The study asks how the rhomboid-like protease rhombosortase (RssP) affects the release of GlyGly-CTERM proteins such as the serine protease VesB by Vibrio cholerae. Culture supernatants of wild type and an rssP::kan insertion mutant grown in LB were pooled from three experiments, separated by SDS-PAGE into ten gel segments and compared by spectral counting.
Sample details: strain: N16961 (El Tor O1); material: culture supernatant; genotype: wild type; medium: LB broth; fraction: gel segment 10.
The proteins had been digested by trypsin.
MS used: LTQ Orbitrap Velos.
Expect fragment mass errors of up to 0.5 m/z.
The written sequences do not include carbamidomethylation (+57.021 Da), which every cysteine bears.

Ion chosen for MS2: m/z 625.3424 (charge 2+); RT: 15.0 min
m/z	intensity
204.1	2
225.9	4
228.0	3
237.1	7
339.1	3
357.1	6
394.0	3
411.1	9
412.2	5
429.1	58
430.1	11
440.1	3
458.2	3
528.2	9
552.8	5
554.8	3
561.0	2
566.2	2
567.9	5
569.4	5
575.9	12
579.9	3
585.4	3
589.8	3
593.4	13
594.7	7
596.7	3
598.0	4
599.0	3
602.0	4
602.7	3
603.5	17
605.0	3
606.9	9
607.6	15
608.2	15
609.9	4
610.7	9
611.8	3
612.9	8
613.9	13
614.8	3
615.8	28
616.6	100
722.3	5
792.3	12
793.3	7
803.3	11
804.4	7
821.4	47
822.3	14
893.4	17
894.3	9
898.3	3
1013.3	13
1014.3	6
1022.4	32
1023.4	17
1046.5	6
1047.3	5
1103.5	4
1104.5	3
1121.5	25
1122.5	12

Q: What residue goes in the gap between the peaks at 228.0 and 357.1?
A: Subtraction gives 129.1, which matches the residue mass of glutamate (E) (129.0).

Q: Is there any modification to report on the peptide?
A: None to report.

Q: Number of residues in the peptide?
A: 11 residues.

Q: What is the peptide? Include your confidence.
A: KVETYTVPQGK
Probability correct: 99%

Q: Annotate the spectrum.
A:
204.1: y2
228.0: b2
339.1: b3-18
357.1: b3
411.1: y4-18 or b7^2
429.1: y4
440.1: b4-18
458.2: b4
528.2: y5
616.6: precursor-18^2
722.3: b6
792.3: y7
803.3: b7-18
821.4: b7
822.3: b7+i
893.4: y8
894.3: y8+i
1022.4: y9
1023.4: y9+i
1046.5: b9
1121.5: y10
1122.5: y10+i

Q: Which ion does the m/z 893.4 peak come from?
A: m/z 893.4 is assigned as y8, that is, the last 8 residues (TYTVPQGK), charge 1+.

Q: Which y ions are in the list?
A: y2, y4, y5, y7, y8, y9 and y10.

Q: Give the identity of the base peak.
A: The ion precursor-18^2 gives the peak at m/z 616.6; it corresponds to the whole peptide after loss of water.